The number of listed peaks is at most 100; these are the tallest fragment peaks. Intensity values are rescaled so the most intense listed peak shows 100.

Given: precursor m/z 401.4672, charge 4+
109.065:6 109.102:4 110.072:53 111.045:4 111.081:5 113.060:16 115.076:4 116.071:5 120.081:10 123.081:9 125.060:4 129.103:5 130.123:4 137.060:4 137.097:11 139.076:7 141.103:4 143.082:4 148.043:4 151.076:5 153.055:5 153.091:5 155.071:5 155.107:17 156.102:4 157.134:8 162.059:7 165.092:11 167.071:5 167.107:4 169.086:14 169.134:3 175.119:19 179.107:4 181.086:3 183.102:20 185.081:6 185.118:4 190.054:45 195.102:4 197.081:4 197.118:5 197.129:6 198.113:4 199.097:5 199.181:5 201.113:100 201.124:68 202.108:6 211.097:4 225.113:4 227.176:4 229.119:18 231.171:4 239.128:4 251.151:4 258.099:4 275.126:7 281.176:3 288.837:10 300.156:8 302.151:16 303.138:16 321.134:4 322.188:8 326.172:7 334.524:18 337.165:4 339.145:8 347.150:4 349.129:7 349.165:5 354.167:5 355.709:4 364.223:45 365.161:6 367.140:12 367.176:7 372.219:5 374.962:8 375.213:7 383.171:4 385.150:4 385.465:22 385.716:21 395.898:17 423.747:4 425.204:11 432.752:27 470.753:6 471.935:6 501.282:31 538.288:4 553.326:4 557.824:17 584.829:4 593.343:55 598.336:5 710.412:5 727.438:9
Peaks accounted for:
175.119  y1 +R
727.438  y5
364.223  y5 2+
432.752  y6 2+ +H
288.837  y6 3+
501.282  y7 2+ +H
334.524  y7 3+
557.824  y8 2+ +I
372.219  y8 3+
593.343  y9 2+ +A
395.898  y9 3+
471.935  y11 3+ +DI
190.054  b1 +[Acetyl]-M[Oxidation]
710.412  y5-NH3
355.709  y5-NH3 2+
584.829  y9-NH3 2+
354.167  b3-CH4SO
425.204  b4-CH4SO
538.288  b5-CH4SO
162.059  a1
385.465  precursor-CH4SO 4+
300.156  internal-DIA
322.188  internal-AIH
553.326  internal-PWIR
110.072  imm(H)
385.716  precursor-CH4SO 4+ isotope
Call: [Acetyl]-M[Oxidation]DIAIHHPWIRR
Conf.: 0.99
PTMs: acetylation on the N-terminus and oxidation on M1
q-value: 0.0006
From protein: Alpha-crystallin B chain (Cryab, P23927)
Residues: 1-12
Taxon: Mus musculus

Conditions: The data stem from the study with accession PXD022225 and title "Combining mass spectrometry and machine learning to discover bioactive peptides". Source species: Mus musculus. The sample: material: brain; strain: C57BL/KS; genotype: Lepr db/+; health: lean control; time: age 15 weeks. Undigested sample; no protease applied. MS2 fragmentation method: HCD.